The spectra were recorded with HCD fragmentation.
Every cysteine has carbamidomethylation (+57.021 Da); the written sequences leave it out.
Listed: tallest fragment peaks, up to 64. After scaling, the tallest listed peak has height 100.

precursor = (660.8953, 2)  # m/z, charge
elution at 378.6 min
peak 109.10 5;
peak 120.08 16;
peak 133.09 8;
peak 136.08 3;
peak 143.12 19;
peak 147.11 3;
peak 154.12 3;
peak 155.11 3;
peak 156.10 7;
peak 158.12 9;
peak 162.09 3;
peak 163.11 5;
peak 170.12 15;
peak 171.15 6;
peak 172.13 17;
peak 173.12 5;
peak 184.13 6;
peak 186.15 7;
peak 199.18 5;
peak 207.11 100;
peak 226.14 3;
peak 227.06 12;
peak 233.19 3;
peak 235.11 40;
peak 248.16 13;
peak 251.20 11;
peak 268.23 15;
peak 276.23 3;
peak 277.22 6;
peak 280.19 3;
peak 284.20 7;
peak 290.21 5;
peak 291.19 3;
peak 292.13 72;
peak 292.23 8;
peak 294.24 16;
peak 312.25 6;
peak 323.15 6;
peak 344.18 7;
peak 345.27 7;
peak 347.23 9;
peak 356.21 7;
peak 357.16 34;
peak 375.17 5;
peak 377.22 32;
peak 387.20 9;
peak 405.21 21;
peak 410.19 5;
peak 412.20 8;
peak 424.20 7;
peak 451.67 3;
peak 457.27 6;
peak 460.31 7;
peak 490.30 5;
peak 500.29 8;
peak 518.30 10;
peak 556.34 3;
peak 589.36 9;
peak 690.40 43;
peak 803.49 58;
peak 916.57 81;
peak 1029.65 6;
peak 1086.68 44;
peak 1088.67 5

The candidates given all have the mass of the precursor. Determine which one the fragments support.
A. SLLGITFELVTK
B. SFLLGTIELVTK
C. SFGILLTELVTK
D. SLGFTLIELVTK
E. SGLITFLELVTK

C, SFGILLTELVTK.

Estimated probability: 99%
Fragment annotation:
- imm(F), 120.08
- y1, 147.11
- a2, 207.11
- b2, 235.11
- y2, 248.16
- int. GIL, 284.20
- b3, 292.13
- int. LTE, 344.18
- y3, 347.23
- a4, 377.22
- b4-18, 387.20
- b4, 405.21
- int. LLTE, 457.27
- y4, 460.31
- a5, 490.30
- b5-18, 500.29
- b5, 518.30
- y5, 589.36
- y6, 690.40
- y7, 803.49
- y8, 916.57
- y9, 1029.65
- y10, 1086.68